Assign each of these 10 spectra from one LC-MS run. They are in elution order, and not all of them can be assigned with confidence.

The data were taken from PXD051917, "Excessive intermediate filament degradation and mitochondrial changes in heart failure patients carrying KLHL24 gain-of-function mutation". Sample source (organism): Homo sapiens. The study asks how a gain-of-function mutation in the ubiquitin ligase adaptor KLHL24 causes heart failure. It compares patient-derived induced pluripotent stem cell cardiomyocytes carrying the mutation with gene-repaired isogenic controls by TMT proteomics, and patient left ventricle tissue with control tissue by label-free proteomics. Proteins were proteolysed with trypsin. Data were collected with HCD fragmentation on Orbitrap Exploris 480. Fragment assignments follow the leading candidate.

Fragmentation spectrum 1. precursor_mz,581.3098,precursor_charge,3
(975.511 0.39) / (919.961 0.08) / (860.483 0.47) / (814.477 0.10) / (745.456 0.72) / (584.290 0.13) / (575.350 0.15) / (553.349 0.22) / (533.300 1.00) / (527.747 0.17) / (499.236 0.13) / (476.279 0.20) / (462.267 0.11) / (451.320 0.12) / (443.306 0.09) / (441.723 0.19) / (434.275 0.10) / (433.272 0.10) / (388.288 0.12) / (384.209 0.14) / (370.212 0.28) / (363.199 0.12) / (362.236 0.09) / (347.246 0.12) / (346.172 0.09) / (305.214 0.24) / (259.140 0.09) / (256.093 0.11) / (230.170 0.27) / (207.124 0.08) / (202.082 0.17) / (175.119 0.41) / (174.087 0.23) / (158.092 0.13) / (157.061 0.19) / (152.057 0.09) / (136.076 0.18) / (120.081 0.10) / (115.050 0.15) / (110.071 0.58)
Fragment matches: 175.119 y1 +R | 363.199 y3 +ST | 462.267 y4 +V | 575.350 y5 +I | 745.456 y7 +GI | 860.483 y8 +N[+0.9840] | 975.511 y9 +D | 362.236 b1 +[+304.2071]-G | 476.279 b2 +N | 533.300 b3 +G | 384.209 b5^2+ +PH | 441.723 b6^2+ +D | 499.236 b7^2+ +N[+0.9840] | 527.747 b8^2+ +G | 584.290 b9^2+ +I | 158.092 y1-NH3 | 259.140 y2-NH3 | 346.172 y3-NH3 | 110.071 immonium H | 305.214 tag ion
Top hit: [+304.2071]-GNGPHDN[+0.9840]GIIVSTR
How sure: almost certain
Competing matches: none
Elemental formula: C67[13C]7H121N21[15N]2O25 | Share of listed intensity explained: 66% | Organism: Homo sapiens | Measured neutral mass: 1740.908 Da | Order not shown by the fragments: P4-H5, S12-T13

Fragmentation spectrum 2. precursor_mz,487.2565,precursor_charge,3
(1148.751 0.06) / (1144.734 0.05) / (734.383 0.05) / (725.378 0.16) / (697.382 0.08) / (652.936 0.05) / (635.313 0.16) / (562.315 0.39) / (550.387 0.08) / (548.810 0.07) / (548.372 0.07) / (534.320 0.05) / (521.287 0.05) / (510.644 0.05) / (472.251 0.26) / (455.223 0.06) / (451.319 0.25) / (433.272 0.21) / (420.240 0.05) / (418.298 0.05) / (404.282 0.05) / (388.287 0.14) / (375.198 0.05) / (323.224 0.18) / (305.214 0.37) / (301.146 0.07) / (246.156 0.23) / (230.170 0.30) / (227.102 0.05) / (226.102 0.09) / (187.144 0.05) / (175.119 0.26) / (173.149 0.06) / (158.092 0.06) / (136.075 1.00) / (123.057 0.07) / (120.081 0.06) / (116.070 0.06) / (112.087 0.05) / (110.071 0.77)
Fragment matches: 175.119 y1 +R | 246.156 y2 +A | 375.198 y3 +E | 472.251 y4 +P | 635.313 y5 +Y | 734.383 y6 +V | 433.272 b1 +[+304.2071]-Q | 562.315 b2 +E | 725.378 b3 +Y | 158.092 y1-NH3 | 455.223 y4-NH3 | 534.320 a2 | 697.382 a3 | 227.102 PE internal | 112.087 immonium R-NH3 | 136.075 immonium Y | 305.214 tag ion
Top hit: [+304.2071]-QEYVYPEAR as its M+1 isotope
How sure: almost certain
Competing matches: none
Elemental formula: C60[13C]7H100N14[15N]2O20 | Share of listed intensity explained: 56% | Organism: Homo sapiens | Measured neutral mass: 1458.748 Da (M+1 peak) | Order not shown by the fragments: none

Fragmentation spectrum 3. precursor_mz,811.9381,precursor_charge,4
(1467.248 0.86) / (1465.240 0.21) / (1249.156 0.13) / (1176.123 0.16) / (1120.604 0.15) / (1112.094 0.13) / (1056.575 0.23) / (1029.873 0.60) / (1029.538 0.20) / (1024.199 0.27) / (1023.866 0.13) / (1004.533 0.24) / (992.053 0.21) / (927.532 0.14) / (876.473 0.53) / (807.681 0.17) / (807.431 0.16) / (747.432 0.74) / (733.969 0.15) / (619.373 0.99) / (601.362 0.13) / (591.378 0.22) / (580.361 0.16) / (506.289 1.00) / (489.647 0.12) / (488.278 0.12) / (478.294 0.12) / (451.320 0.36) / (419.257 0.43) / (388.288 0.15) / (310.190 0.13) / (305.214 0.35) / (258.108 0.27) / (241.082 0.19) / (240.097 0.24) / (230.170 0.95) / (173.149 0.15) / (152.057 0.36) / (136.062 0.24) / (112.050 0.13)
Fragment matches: 451.320 y1 +K[+304.2071] | 580.361 y2 +E | 733.969 y7^2+ | 489.647 y7^3+ | 927.532 y10^2+ +EEE | 992.053 y11^2+ +E | 1056.575 y12^2+ +E | 1120.604 y13^2+ +Q | 1249.156 y15^2+ +EQ | 419.257 b1 +[+304.2071]-N | 506.289 b2 +S | 619.373 b3 +L | 747.432 b4 +Q | 876.473 b5 +E | 1004.533 b6 +Q | 1112.094 y13-NH3^2+ | 1176.123 y14-NH3^2+ | 488.278 b2-H2O | 601.362 b3-H2O | 478.294 a2 | 591.378 a3 | 807.431 precursor-NH3^4+ | 240.097 QE-H2O internal | 258.108 QE internal | 305.214 tag ion | 807.681 precursor-NH3^4+ 13C
Top hit: [+304.2071]-NSLQEQQEEEEEARK[+304.2071]NLEK[+304.2071] as its M+1 isotope
How sure: almost certain
Competing matches: none
Elemental formula: C118[13C]21H230N32[15N]6O49 | Share of listed intensity explained: 63% | Organism: Homo sapiens | Measured neutral mass: 3243.723 Da (M+1 peak) | Order not shown by the fragments: A13-L17

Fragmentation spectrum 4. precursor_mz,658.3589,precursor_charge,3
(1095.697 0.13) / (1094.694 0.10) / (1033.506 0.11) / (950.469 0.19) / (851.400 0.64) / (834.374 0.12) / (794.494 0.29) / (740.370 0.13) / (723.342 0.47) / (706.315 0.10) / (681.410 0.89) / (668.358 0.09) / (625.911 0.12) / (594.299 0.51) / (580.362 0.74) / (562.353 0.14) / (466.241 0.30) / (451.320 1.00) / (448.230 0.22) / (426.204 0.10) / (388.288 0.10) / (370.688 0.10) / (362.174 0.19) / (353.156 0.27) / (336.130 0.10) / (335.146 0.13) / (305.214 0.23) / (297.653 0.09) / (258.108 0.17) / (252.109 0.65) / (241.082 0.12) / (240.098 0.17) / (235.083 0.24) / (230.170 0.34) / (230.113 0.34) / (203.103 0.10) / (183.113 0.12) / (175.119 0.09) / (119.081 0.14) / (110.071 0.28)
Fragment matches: 451.320 y1 +K[+304.2071] | 580.362 y2 +E | 681.410 y3 +T | 794.494 y4 +L | 252.109 b2 +NH | 353.156 b3 +T | 466.241 b4 +L | 594.299 b5 +Q | 297.653 b5^2+ | 723.342 b6 +E | 362.174 b6^2+ | 851.400 b7 +Q | 426.204 b7^2+ | 950.469 b8 +V | 562.353 y2-H2O | 235.083 b2-NH3 | 335.146 b3-H2O | 336.130 b3-NH3 | 448.230 b4-H2O | 706.315 b6-NH3 | 834.374 b7-NH3 | 1033.506 b9-H2O | 230.113 TQ internal | 240.098 QE-H2O internal | 258.108 QE internal | 110.071 immonium H | 305.214 tag ion
Top hit: NHTLQEQVTQLTEK[+304.2071]
How sure: almost certain
Competing matches: none
Elemental formula: C78[13C]7H142N22[15N]2O29 | Share of listed intensity explained: 84% | Organism: Homo sapiens | Measured neutral mass: 1972.055 Da | Order not shown by the fragments: N1-H2, T9-Q10

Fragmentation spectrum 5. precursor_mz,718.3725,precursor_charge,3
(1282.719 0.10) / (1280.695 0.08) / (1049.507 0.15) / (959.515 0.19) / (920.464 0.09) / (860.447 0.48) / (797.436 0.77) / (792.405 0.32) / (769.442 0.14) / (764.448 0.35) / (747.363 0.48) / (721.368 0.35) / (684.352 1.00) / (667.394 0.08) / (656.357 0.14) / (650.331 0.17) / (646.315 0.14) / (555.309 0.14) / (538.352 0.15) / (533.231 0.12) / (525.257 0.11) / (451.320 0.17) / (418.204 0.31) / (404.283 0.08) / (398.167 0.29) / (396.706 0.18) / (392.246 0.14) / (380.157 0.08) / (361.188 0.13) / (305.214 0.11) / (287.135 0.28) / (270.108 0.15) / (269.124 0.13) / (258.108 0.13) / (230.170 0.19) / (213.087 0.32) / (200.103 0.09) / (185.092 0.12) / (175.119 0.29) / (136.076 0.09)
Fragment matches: 175.119 y1 +R | 650.331 b3 +[+304.2071]-ETD | 721.368 b4 +A | 792.405 b5 +A | 1049.507 b8 +AEG | 305.214 tag ion
Top hit: [+304.2071]-ETDAAAEGPIPC[+57.0215]RRM[+15.9949]R as its M+3 isotope
How sure: less likely
Competing matches: [+304.2071]-ETDAAAEGP[+15.9949]IPC[+57.0215]RRMR as its M+3 isotope (less likely); [+304.2071]-ETDAAAEGPIP[+15.9949]C[+57.0215]RRMR as its M+3 isotope (less likely)
The site of the modification is ambiguous.
Measured neutral mass: 2152.096 Da (M+3 peak)

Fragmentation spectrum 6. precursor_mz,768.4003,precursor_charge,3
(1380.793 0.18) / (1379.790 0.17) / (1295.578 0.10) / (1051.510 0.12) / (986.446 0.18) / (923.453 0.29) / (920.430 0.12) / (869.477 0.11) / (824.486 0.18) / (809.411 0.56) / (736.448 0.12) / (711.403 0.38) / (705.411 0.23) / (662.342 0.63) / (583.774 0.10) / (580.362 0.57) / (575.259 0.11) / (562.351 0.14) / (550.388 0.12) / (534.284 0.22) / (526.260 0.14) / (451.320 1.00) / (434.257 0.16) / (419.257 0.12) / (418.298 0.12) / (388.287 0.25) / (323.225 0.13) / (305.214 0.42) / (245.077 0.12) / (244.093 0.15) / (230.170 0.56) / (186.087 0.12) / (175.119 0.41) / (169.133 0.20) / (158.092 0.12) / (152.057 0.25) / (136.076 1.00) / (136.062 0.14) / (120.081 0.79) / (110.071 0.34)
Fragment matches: 451.320 y1 +K[+304.2071] | 580.362 y2 +E | 711.403 y3 +M | 824.486 y4 +L | 419.257 b1 +[+304.2071]-N | 534.284 b2 +N[+0.9840] | 662.342 b3 +Q | 809.411 b4 +F | 923.453 b5 +N | 1051.510 b6 +Q | 1295.578 b8 +DE | 562.351 y2-H2O | 244.093 N[+0.9840]Q internal | 245.077 DE internal | 120.081 immonium F | 305.214 tag ion
Top hit: [+304.2071]-NN[+0.9840]QFNQDELALMEK[+304.2071]
How sure: highly likely
Competing matches: none
Elemental formula: C87[13C]14H161N21[15N]4O33S | Share of listed intensity explained: 52% | Organism: Homo sapiens | Measured neutral mass: 2302.179 Da | Order not shown by the fragments: D7-E8, L9-A10

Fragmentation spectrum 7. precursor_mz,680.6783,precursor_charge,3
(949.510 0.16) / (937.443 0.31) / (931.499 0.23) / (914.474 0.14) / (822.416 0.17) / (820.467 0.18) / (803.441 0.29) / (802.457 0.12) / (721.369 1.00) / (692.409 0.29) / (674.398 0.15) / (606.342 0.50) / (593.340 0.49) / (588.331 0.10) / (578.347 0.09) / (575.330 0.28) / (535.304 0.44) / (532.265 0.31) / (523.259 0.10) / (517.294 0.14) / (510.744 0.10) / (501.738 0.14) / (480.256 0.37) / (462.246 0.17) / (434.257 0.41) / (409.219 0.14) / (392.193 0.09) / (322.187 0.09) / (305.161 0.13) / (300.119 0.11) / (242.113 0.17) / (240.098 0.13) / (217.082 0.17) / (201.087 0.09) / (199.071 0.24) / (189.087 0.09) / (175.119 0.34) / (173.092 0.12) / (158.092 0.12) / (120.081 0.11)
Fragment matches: 175.119 y1 +R | 322.187 y2 +F | 409.219 y3 +S | 480.256 y4 +A | 593.340 y5 +I | 692.409 y6 +V | 820.467 y7 +Q | 949.510 y8 +E | 434.257 b1 +[+304.2071]-E | 535.304 b2 +T | 606.342 b3 +A | 721.369 b4 +D | 822.416 b5 +T | 937.443 b6 +D | 158.092 y1-NH3 | 305.161 y2-NH3 | 392.193 y3-NH3 | 462.246 y4-H2O | 575.330 y5-H2O | 674.398 y6-H2O | 802.457 y7-H2O | 803.441 y7-NH3 | 931.499 y8-H2O | 517.294 b2-H2O | 588.331 b3-H2O | 578.347 a3 | 173.092 TA internal | 189.087 DT-CO internal | 199.071 DT[-18.0106] internal | 201.087 AE internal | 217.082 DT internal | 300.119 TDT[-18.0106] internal | 120.081 immonium F
Top hit: [+304.2071]-ETADTDT[-18.0106]AEQVIASFR
How sure: about even
Competing matches: [+304.2071]-ETADTDTAE[-18.0106]QVIASFR (less likely); [+304.2071]-ETADTD[-18.0106]TAEQVIASFR (less likely)
The site of the modification is ambiguous.
Organism: Homo sapiens | Measured neutral mass: 2039.013 Da

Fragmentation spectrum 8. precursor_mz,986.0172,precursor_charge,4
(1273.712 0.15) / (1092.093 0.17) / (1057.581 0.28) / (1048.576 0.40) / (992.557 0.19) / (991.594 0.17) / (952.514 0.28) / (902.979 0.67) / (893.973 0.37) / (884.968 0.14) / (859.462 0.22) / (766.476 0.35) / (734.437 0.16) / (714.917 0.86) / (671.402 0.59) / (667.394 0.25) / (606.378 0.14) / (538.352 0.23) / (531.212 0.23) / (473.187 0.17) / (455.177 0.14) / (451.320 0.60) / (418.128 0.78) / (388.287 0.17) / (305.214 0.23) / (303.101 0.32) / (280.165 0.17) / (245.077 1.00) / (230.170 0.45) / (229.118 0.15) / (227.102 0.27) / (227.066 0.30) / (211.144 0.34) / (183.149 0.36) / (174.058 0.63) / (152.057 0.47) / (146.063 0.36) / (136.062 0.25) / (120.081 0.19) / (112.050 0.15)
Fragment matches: 451.320 y1 +K[+304.2071] | 538.352 y2 +S | 667.394 y3 +E | 992.557 y6 +PEV | 606.378 b3 +[+304.2071]-TSL | 734.437 b4 +Q | 120.081 immonium F | 305.214 tag ion
Top hit: [+304.2071]-TSLQEEM[+15.9949]DSFSGSQK[+304.2071]VEPITEPEVESK[+304.2071] as its M+1 isotope
How sure: about even
Competing matches: [+304.2071]-TSLQEEMDSFSGSQK[+304.2071]VEP[+15.9949]ITEPEVESK[+304.2071] as its M+1 isotope (less likely)
The site of the modification is ambiguous.
Organism: Homo sapiens | Measured neutral mass: 3940.040 Da (M+1 peak)

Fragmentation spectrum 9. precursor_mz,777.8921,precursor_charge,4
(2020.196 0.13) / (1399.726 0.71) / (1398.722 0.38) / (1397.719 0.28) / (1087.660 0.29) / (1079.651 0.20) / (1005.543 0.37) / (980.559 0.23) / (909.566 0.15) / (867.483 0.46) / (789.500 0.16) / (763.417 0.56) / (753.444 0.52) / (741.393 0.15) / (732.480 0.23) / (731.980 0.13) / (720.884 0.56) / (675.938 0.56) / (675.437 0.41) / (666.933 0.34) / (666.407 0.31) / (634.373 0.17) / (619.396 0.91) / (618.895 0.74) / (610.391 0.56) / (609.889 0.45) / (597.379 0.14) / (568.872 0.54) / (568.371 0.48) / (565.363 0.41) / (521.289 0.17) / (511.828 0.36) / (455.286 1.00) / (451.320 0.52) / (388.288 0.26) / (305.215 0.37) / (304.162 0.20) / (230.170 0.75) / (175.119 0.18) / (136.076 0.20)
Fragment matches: 175.119 y1 +R | 304.162 y2 +E | 521.289 b2 +[+304.2071]-TD | 634.373 b3 +I | 763.417 b4 +E | 1005.543 b6 +LE | 136.076 immonium Y | 305.215 tag ion
Top hit: [+304.2071]-TDIELEIYGMEGIPEK[+304.2071]DM[+15.9949]DER as its M+1 isotope
How sure: about even
Competing matches: [+304.2071]-TDIELEIYGM[+15.9949]EGIPEK[+304.2071]DMDER as its M+1 isotope (less likely); [+304.2071]-TDIELEIYGMEGIP[+15.9949]EK[+304.2071]DMDER as its M+1 isotope (less likely)
The site of the modification is ambiguous.
Organism: Homo sapiens | Measured neutral mass: 3107.539 Da (M+1 peak)

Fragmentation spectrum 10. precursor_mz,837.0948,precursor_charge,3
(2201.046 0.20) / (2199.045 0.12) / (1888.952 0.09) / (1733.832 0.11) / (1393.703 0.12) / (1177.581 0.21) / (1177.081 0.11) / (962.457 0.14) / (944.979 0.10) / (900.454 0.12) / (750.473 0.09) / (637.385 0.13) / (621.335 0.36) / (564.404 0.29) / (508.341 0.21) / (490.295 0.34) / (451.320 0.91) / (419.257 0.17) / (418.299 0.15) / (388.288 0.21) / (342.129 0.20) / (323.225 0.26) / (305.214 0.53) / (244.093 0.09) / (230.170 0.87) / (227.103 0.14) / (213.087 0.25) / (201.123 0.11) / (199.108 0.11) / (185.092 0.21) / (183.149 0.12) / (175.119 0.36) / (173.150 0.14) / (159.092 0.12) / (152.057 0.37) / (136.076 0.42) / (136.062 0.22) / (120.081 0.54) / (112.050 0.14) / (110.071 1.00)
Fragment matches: 451.320 y1 +K[+304.2071] | 508.341 y2 +G | 637.385 y3 +E | 750.473 y4 +I | 1888.952 y14 | 944.979 y14^2+ | 419.257 b1 +[+304.2071]-N | 490.295 b2 +A | 621.335 b3 +M | 962.457 b6 +PED | 342.129 PED internal | 136.076 immonium Y | 305.214 tag ion
Top hit: [+304.2071]-NAMPEDIAEYAVEIEGK[+304.2071], carrying a sodium ion in place of a proton (+21.982 Da) at an undetermined site
How sure: highly likely
Competing matches: none
Organism: Homo sapiens | Measured neutral mass: 2508.263 Da